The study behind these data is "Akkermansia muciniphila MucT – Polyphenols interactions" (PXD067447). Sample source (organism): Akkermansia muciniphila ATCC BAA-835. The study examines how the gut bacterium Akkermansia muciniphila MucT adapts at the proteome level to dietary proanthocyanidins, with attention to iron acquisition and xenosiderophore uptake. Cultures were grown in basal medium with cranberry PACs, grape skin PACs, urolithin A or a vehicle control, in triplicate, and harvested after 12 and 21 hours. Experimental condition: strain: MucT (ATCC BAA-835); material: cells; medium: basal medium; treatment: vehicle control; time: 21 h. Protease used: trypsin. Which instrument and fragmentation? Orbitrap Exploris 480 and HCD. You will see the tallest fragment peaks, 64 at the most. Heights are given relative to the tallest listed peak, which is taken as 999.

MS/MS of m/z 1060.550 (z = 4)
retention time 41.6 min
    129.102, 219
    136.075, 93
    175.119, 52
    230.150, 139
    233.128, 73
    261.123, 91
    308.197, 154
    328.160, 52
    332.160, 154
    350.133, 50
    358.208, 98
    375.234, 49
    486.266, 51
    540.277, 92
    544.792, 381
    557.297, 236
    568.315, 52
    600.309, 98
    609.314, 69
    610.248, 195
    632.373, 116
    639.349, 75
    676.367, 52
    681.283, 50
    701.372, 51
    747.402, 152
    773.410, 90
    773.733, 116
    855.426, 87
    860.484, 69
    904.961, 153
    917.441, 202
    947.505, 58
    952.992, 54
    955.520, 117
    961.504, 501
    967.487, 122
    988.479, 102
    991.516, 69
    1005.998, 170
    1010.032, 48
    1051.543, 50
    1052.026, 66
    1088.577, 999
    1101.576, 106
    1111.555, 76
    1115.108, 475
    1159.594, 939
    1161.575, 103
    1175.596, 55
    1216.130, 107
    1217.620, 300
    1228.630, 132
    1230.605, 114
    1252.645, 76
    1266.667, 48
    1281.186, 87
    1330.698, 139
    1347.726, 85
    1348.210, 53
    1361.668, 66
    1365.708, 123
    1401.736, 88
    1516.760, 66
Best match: TKQQAPSTIGYADGKYVLPPLPYAYDALEPMLDEKTVR
Confidence: very high, 99%
Other candidates: none
PTMs: none
Calculated mass: 4238.1609 Da
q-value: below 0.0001
Protein: Superoxide dismutase (Amuc_1592, B2ULM5)
Protein positions: 2-39
Taxon: Akkermansia muciniphila
Order not fixed by the main ion series: T1-K2, P6-I9, G10-Y11, A12-D13, G14-Y16, P20-L21, P22-Y25, E34-K35, T36-V37
Annotation:
    129.102, 219 "none"
    136.075, 93 "immonium Y"
    175.119, 52 "y1"
    230.150, 139 "b2"
    233.128, 73 "int(PY-CO)"
    261.123, 91 "int(PY)"
    308.197, 154 "int(LPP)"
    328.160, 52 "int(QQA)"
    332.160, 154 "int(PYA)"
    350.133, 50 "int(YAD)"
    358.208, 98 "b3"
    375.234, 49 "y3"
    486.266, 51 "b4"
    540.277, 92 "b5-NH3"
    544.792, 381 "y9(2+)"
    557.297, 236 "b5"
    568.315, 52 "int(PPLPY)"
    600.309, 98 "y10-H2O(2+)"
    609.314, 69 "y10(2+)"
    610.248, 195 "int(PYAYD)"
    632.373, 116 "y5"
    639.349, 75 "int(PPLPYA)"
    676.367, 52 "none"
    681.283, 50 "int(PYAYDA)"
    701.372, 51 "y12(2+)"
    747.402, 152 "y6"
    773.410, 90 "none"
    773.733, 116 "none"
    855.426, 87 "b16(2+)"
    860.484, 69 "y7"
    904.961, 153 "b17(2+)"
    917.441, 202 "none"
    947.505, 58 "none"
    952.992, 54 "b18-NH3(2+)"
    955.520, 117 "b9"
    961.504, 501 "b18(2+)"
    967.487, 122 "none"
    988.479, 102 "none"
    991.516, 69 "y8"
    1005.998, 170 "y17(2+)"
    1010.032, 48 "b19(2+)"
    1051.543, 50 "none"
    1052.026, 66 "none"
    1088.577, 999 "y9"
    1101.576, 106 "none"
    1111.555, 76 "none"
    1115.108, 475 "b21(2+)"
    1159.594, 939 "y20(2+)"
    1161.575, 103 "none"
    1175.596, 55 "b11"
    1216.130, 107 "y21(2+)"
    1217.620, 300 "y10"
    1228.630, 132 "b12-H2O"
    1230.605, 114 "none"
    1252.645, 76 "none"
    1266.667, 48 "none"
    1281.186, 87 "none"
    1330.698, 139 "y11"
    1347.726, 85 "none"
    1348.210, 53 "none"
    1361.668, 66 "b13"
    1365.708, 123 "none"
    1401.736, 88 "y12"
    1516.760, 66 "y13"